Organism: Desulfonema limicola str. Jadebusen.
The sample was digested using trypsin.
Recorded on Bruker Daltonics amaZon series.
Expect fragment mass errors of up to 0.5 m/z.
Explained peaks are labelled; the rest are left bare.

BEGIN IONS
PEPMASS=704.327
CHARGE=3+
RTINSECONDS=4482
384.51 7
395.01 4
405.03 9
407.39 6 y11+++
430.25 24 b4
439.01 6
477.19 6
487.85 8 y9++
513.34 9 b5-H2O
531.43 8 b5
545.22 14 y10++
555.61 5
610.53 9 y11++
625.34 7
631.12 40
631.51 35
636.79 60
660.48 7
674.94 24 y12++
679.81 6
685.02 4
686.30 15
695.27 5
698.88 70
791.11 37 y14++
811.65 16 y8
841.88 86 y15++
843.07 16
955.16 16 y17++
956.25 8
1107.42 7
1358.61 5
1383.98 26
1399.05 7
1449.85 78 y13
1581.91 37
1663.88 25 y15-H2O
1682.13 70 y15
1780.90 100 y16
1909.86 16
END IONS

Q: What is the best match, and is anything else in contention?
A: SDQVTMTEMNYGPDRPAAK
Est. probability: 99%
Runners-up: none in contention